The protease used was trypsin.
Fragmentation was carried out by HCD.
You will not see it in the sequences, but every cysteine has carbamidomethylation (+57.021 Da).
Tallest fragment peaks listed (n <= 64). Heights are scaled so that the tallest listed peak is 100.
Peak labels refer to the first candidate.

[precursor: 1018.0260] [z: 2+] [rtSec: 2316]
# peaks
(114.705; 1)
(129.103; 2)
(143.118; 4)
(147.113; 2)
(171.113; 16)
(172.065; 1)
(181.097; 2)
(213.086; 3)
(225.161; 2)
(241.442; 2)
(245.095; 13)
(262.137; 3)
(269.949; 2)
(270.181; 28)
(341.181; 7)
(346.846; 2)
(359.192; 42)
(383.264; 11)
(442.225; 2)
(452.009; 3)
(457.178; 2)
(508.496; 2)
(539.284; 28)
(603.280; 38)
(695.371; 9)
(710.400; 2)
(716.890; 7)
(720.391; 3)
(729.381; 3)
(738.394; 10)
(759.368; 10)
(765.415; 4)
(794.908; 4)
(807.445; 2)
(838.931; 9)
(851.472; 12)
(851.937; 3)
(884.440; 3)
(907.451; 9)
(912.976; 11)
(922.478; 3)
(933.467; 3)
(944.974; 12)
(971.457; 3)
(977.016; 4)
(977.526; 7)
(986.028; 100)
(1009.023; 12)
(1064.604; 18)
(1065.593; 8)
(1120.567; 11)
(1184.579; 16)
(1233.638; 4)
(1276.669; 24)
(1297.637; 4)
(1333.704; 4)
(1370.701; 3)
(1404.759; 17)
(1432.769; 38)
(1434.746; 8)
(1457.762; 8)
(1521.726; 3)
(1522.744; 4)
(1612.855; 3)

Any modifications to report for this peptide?
Reportable modification: yes; oxidation on M16.

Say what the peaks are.
m/z 986.028: p-CH4SO++
m/z 359.192: y3
m/z 603.280: y5
m/z 1432.769: b14
m/z 270.181: b3
m/z 539.284: y5-CH4SO
m/z 1276.669: b12
m/z 1064.604: b10
m/z 1184.579: y11
m/z 171.113: b2
m/z 245.095: int PM[+15.9949]
m/z 851.472: b8
m/z 1009.023: p-H2O++
m/z 944.974: b18++
m/z 1120.567: y11-CH4SO
m/z 383.264: b4
m/z 738.394: b7
m/z 759.368: y7
m/z 695.371: y7-CH4SO
m/z 838.931: b16++
m/z 907.451: y9-CH4SO
m/z 716.890: b14++
m/z 341.181: y3-H2O
m/z 143.118: a2
m/z 1333.704: b13
m/z 765.415: b15++
m/z 971.457: y9
m/z 262.137: y2
m/z 1612.855: b16-CH4SO
m/z 720.391: b7-H2O
m/z 213.086: int PD
m/z 710.400: a7
m/z 147.113: y1
m/z 129.103: y1-H2O

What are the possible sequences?
AVVLMSHLGRPDGVPM[+15.9949]PDK
Probability: 0.99
Other candidates: none in contention

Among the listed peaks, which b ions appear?
b2, b3, b4, b7, b8, b10, b12, b13, b14, b15, b16 and b18.

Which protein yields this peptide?
Phosphoglycerate kinase 2 (PGK2, P07205), residues 57 to 75.

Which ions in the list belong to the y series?
y1, y2, y3, y5, y7, y9 and y11.